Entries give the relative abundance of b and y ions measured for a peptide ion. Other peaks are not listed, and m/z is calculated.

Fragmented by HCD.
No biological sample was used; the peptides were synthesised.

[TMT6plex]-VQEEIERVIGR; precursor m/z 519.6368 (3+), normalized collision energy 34
  moz: 175.1190; abundance: 270; ann: y1+
  moz: 222.6501; abundance: 10; ann: y4++
  moz: 232.1404; abundance: 180; ann: y2+
  moz: 300.7007; abundance: 540; ann: y5++
  moz: 329.2386; abundance: 200; ann: b1+
  moz: 345.2245; abundance: 210; ann: y3+
  moz: 365.2219; abundance: 50; ann: y6++
  moz: 421.7640; abundance: 1000; ann: y7++
  moz: 444.2929; abundance: 270; ann: y4+
  moz: 457.2972; abundance: 200; ann: b2+
  moz: 486.2853; abundance: 720; ann: y8++
  moz: 550.8066; abundance: 50; ann: y9++
  moz: 557.3087; abundance: 260; ann: b7++
  moz: 586.3398; abundance: 410; ann: b3+
  moz: 600.3940; abundance: 20; ann: y5+
  moz: 606.8429; abundance: 130; ann: b8++
  moz: 614.8359; abundance: 170; ann: y10++
  moz: 663.3849; abundance: 120; ann: b9++
  moz: 691.8957; abundance: 250; ann: b10++
  moz: 715.3824; abundance: 480; ann: b4+
  moz: 828.4664; abundance: 80; ann: b5+
  moz: 957.5090; abundance: 60; ann: b6+

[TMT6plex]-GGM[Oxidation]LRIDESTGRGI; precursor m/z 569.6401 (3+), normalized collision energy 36
  moz: 491.2485; abundance: 400; ann: b3+
  moz: 494.7760; abundance: 600; ann: b7++
  moz: 590.3256; abundance: 600; ann: y6+
  moz: 719.3682; abundance: 1000; ann: y7+
  moz: 834.3952; abundance: 400; ann: y8+
  moz: 947.4792; abundance: 200; ann: y9+

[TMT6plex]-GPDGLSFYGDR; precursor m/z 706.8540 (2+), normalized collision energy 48
  moz: 175.1190; abundance: 1000; ann: y1+
  moz: 287.1917; abundance: 290; ann: b1+
  moz: 290.1459; abundance: 60; ann: y2+
  moz: 347.1674; abundance: 80; ann: y3+
  moz: 384.2444; abundance: 30; ann: b2+
  moz: 499.2714; abundance: 590; ann: b3+
  moz: 510.2307; abundance: 90; ann: y4+
  moz: 556.2928; abundance: 450; ann: b4+
  moz: 657.2991; abundance: 50; ann: y5+
  moz: 669.3769; abundance: 190; ann: b5+
  moz: 744.3311; abundance: 60; ann: y6+
  moz: 756.4089; abundance: 180; ann: b6+
  moz: 857.4152; abundance: 20; ann: y7+
  moz: 903.4774; abundance: 20; ann: b7+
  moz: 914.4366; abundance: 260; ann: y8+
  moz: 1238.5891; abundance: 20; ann: b10+

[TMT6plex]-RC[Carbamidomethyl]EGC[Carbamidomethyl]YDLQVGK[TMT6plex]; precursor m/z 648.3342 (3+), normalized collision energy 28
  moz: 266.6864; abundance: 10; ann: y3++
  moz: 330.7157; abundance: 30; ann: y4++
  moz: 338.1759; abundance: 50; ann: b3++
  moz: 366.6866; abundance: 20; ann: b4++
  moz: 376.2757; abundance: 50; ann: y1+
  moz: 433.2972; abundance: 460; ann: y2+
  moz: 446.7020; abundance: 20; ann: b5++
  moz: 528.2336; abundance: 40; ann: b6++
  moz: 532.3656; abundance: 340; ann: y3+
  moz: 585.7471; abundance: 1000; ann: b7++
  moz: 642.2891; abundance: 290; ann: b8++
  moz: 660.4242; abundance: 170; ann: y4+
  moz: 706.3184; abundance: 550; ann: b9++
  moz: 755.8527; abundance: 190; ann: b10++
  moz: 773.5082; abundance: 230; ann: y5+
  moz: 784.3633; abundance: 20; ann: b11++
  moz: 888.5352; abundance: 20; ann: y6+
  moz: 1170.4869; abundance: 40; ann: b7+
  moz: 1283.5710; abundance: 20; ann: b8+

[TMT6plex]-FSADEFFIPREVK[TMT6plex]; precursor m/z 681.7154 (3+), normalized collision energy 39
  moz: 376.2757; abundance: 1000; ann: y1+
  moz: 377.2386; abundance: 570; ann: b1+
  moz: 380.7476; abundance: 20; ann: y4++
  moz: 429.2740; abundance: 580; ann: y5++
  moz: 464.2707; abundance: 240; ann: b2+
  moz: 475.3441; abundance: 410; ann: y2+
  moz: 485.8160; abundance: 160; ann: y6++
  moz: 535.3077; abundance: 140; ann: b3+
  moz: 559.3502; abundance: 80; ann: y7++
  moz: 604.3867; abundance: 330; ann: y3+
  moz: 632.8844; abundance: 560; ann: y8++
  moz: 650.3347; abundance: 890; ann: b4+
  moz: 697.4057; abundance: 850; ann: y9++
  moz: 720.3797; abundance: 70; ann: b10++
  moz: 754.9192; abundance: 90; ann: y10++
  moz: 760.4879; abundance: 20; ann: y4+
  moz: 779.3773; abundance: 700; ann: b5+
  moz: 784.9009; abundance: 60; ann: b11++
  moz: 790.4377; abundance: 110; ann: y11++
  moz: 833.9537; abundance: 390; ann: y12++
  moz: 857.5406; abundance: 220; ann: y5+
  moz: 926.4457; abundance: 570; ann: b6+
  moz: 970.6247; abundance: 40; ann: y6+
  moz: 1073.5142; abundance: 360; ann: b7+
  moz: 1117.6931; abundance: 40; ann: y7+
  moz: 1186.5981; abundance: 80; ann: b8+
  moz: 1264.7615; abundance: 20; ann: y8+

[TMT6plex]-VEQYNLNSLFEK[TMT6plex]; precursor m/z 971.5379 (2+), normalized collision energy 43
  moz: 329.2386; abundance: 820; ann: b1+
  moz: 376.2757; abundance: 700; ann: y1+
  moz: 458.2812; abundance: 1000; ann: b2+
  moz: 505.3183; abundance: 290; ann: y2+
  moz: 586.3398; abundance: 680; ann: b3+
  moz: 652.3867; abundance: 290; ann: y3+
  moz: 749.4031; abundance: 270; ann: b4+
  moz: 765.4708; abundance: 80; ann: y4+
  moz: 852.5028; abundance: 100; ann: y5+
  moz: 863.4460; abundance: 390; ann: b5+
  moz: 966.5458; abundance: 60; ann: y6+
  moz: 976.5301; abundance: 110; ann: b6+
  moz: 1079.6299; abundance: 30; ann: y7+
  moz: 1090.5730; abundance: 90; ann: b7+
  moz: 1177.6051; abundance: 50; ann: b8+
  moz: 1193.6727; abundance: 20; ann: y8+
  moz: 1290.6891; abundance: 10; ann: b9+
  moz: 1356.7361; abundance: 10; ann: y9+

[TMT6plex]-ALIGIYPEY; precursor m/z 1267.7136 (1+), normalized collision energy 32
  moz: 301.2073; abundance: 190; ann: b1+
  moz: 408.1765; abundance: 120; ann: y3+
  moz: 414.2914; abundance: 490; ann: b2+
  moz: 527.3754; abundance: 390; ann: b3+
  moz: 571.2399; abundance: 60; ann: y4+
  moz: 584.3969; abundance: 1000; ann: b4+
  moz: 697.4810; abundance: 880; ann: b5+
  moz: 860.5443; abundance: 460; ann: b6+
  moz: 1086.6396; abundance: 30; ann: b8+

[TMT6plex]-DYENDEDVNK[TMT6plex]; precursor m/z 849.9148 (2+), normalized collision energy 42
  moz: 345.1971; abundance: 1000; ann: b1+
  moz: 376.2757; abundance: 360; ann: y1+
  moz: 490.3187; abundance: 330; ann: y2+
  moz: 508.2605; abundance: 250; ann: b2+
  moz: 589.3871; abundance: 280; ann: y3+
  moz: 637.3031; abundance: 250; ann: b3+
  moz: 704.4140; abundance: 80; ann: y4+
  moz: 751.3460; abundance: 100; ann: b4+
  moz: 833.4566; abundance: 90; ann: y5+
  moz: 866.3729; abundance: 300; ann: b5+
  moz: 948.4836; abundance: 30; ann: y6+
  moz: 995.4155; abundance: 70; ann: b6+
  moz: 1062.5265; abundance: 30; ann: y7+
  moz: 1110.4425; abundance: 290; ann: b7+
  moz: 1191.5691; abundance: 10; ann: y8+
  moz: 1209.5109; abundance: 30; ann: b8+
  moz: 1323.5538; abundance: 20; ann: b9+
  moz: 1354.6324; abundance: 20; ann: y9+

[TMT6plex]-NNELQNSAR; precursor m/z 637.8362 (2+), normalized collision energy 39
  moz: 175.1190; abundance: 1000; ann: y1+
  moz: 333.1881; abundance: 230; ann: y3+
  moz: 344.2131; abundance: 210; ann: b1+
  moz: 447.2310; abundance: 130; ann: y4+
  moz: 458.2561; abundance: 170; ann: b2+
  moz: 575.2896; abundance: 160; ann: y5+
  moz: 587.2986; abundance: 770; ann: b3+
  moz: 688.3737; abundance: 370; ann: y6+
  moz: 700.3827; abundance: 470; ann: b4+
  moz: 817.4163; abundance: 170; ann: y7+
  moz: 828.4413; abundance: 320; ann: b5+
  moz: 931.4592; abundance: 220; ann: y8+
  moz: 942.4843; abundance: 130; ann: b6+
  moz: 1029.5162; abundance: 130; ann: b7+
  moz: 1100.5533; abundance: 180; ann: b8+